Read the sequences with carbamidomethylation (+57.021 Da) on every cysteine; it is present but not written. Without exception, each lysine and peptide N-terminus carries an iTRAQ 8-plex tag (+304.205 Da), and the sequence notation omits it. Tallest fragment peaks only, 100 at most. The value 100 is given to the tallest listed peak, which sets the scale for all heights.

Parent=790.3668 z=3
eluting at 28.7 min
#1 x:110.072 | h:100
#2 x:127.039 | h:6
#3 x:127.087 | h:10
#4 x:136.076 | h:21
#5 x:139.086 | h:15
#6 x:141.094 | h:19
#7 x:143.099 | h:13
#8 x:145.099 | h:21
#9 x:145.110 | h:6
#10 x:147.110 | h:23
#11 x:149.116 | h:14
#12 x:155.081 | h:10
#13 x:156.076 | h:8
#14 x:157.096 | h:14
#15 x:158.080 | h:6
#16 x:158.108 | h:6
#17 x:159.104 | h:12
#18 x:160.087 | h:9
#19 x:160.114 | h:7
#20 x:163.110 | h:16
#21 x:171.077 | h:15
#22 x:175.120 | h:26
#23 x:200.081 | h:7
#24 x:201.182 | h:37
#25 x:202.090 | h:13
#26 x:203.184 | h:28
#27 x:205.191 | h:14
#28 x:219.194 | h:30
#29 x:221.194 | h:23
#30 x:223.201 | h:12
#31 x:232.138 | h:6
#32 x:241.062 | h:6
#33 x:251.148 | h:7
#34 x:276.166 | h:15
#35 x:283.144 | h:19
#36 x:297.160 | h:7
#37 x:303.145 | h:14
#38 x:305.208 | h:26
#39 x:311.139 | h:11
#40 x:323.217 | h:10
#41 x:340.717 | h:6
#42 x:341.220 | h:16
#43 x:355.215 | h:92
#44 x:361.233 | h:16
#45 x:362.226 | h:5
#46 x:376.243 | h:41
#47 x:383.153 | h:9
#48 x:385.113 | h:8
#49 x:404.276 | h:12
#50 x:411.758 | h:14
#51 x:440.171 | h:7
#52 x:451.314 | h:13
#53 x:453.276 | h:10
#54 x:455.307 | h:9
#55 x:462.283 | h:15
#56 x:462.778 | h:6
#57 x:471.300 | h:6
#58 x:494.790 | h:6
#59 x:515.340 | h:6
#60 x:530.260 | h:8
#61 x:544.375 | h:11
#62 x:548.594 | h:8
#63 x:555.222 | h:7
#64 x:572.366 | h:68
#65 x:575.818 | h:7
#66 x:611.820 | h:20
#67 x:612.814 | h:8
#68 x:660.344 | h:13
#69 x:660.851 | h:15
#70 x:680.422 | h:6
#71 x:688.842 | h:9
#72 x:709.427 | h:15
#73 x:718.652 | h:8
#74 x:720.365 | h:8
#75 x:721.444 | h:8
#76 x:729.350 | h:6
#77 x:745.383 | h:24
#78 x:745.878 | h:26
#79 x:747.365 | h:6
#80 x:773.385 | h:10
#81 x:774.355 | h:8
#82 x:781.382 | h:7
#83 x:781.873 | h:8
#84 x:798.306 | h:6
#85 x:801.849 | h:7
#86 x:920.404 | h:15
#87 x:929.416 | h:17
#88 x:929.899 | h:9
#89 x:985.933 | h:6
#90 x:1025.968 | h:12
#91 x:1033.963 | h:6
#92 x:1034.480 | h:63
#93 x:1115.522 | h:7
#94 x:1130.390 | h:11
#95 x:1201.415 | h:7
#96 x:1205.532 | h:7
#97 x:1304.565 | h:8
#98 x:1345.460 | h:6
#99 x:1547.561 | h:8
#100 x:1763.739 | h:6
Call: APVHITTGSAGCDENHDHF, confident
Calculated monoisotopic mass: 2368.0809 Da; Mass error: -1.0 ppm; Explained intensity: 31%; Bond coverage: 11 of 18; Observed mass: 2368.079 Da; Peptide ends: one end was not made by the enzyme; Order not shown by the fragments: P2-V3, G8-S9, G11-D13, E14-N15, H16-D17, H18-F19
Labelled peaks:
  110.072 Imm-H
  303.145 y2+
  305.208 whole tag
  355.215 b4++
  376.243 b1+
  411.758 b5++
  453.276 b6-H2O++
  462.283 b6++
  544.375 a3+
  555.222 y4+
  572.366 b3+
  575.818 b9-H2O++
  709.427 b4+
  798.306 y6+
  1033.963 b17++
  1130.390 y9+
  1201.415 y10+
  1345.460 y12+
  1547.561 y14+

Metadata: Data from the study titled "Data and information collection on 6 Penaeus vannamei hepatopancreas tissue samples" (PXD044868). Taxon: Penaeus vannamei. Sample details: material: hepatopancreas; treatment: white spot syndrome virus infection; time: 12 h post infection. Digestion enzyme: trypsin. The instrument in this experiment was Q Exactive HF.